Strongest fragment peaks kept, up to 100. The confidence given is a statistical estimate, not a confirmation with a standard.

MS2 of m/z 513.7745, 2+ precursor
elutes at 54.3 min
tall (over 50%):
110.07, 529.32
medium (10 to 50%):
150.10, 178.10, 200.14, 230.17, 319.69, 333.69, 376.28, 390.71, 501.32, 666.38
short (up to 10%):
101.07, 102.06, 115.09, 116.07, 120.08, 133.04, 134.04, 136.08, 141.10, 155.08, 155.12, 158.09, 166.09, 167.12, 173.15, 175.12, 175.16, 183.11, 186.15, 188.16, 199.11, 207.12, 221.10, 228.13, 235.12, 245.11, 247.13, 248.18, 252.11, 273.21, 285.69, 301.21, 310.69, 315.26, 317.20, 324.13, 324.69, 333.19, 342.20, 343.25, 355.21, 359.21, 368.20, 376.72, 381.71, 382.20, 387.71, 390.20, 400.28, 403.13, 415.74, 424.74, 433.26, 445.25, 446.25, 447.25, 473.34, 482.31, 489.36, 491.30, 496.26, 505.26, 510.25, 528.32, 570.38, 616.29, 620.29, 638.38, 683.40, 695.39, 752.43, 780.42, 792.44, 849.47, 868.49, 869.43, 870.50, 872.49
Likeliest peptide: (tmt)-LGEHNID - 0.90
Mods: a TMT 6/10/11-plex tag on the N-terminus
Formula: C41[13C]4H72N11[15N]O15
Monoisotopic mass: 1025.5345 Da
Mass error: -0.0 ppm
Share of listed intensity explained: 66%
Cleavages seen: 6 of 6
Taxon: Sus scrofa
Measured neutral mass: 1025.534 Da
Termini: one end was not made by the enzyme
Order not fixed by the main ion series: none
Annotated peaks: immonium H (110.07) | b3 (529.32) | b4++ (333.69) | b5++ (390.71) | intact tag (230.17) | a3 (501.32) | b4 (666.38) | internal NI-CO (200.14) | b2 (400.28) | a4 (638.38) | b1 (343.25) | internal HN (252.11) | parent-NH3++ (505.26) | b5 (780.42) | b4-H2O++ (324.69) | b5-H2O++ (381.71) | b5-NH3++ (382.20) | a1 (315.26) | internal NI (228.13) | immonium E (102.06) | b6++ (447.25) | y2 (247.13) | y1 (134.04) | internal GEH (324.13) | a5 (752.43)

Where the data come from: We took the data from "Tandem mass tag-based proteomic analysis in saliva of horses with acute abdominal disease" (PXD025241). The biological source of the sample is Equus caballus. Experimental condition: material: saliva; mixed conditions: acute abdominal disease and healthy horses with pooled internal standard. The digest was prepared with trypsin. The peptides were measured on Q Exactive Plus.